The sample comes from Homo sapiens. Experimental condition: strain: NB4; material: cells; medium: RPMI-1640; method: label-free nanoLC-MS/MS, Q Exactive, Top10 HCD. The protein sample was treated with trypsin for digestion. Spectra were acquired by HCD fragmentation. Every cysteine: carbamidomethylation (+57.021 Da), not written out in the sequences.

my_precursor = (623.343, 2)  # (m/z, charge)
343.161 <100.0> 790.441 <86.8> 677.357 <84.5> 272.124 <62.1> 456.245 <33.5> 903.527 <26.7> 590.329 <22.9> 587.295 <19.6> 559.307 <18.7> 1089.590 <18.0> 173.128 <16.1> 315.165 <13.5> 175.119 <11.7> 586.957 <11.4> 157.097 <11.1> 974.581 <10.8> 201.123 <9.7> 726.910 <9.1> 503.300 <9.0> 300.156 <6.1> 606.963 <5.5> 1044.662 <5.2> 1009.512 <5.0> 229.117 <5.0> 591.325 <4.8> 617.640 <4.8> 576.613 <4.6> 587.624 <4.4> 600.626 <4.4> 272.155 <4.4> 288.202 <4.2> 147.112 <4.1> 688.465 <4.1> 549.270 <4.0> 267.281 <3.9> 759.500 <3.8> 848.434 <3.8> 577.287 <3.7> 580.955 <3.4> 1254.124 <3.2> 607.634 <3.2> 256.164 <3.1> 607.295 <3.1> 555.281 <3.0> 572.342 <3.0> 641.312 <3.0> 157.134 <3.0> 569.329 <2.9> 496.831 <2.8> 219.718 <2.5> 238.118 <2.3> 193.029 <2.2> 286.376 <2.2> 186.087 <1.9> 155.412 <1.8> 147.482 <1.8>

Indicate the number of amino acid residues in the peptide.
Residues: 11.

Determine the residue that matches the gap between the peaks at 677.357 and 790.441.
It works out to 113.084, which fits leucine or isoleucine (L/I) (residue mass 113.084).

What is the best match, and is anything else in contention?
[+43.0058]-IDALLSSSQIR
Confidence in the match: secure

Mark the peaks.
175.119 is y1, 288.202 is y2, 590.329 is y5, 677.357 is y6, 790.441 is y7, 903.527 is y8, 1089.590 is y10, 157.097 is b1, 272.124 is b2, 343.161 is b3, 456.245 is b4, 569.329 is b5, 315.165 is a3, 173.128 is internal-LS-CO, 201.123 is internal-LS, 300.156 is internal-DAL

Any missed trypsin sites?
No, none.

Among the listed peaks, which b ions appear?
b1, b2, b3, b4 and b5.

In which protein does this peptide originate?
Spermatogenesis-defective protein 39 homolog (VIPAS39, Q9H9C1), residues 480 to 490.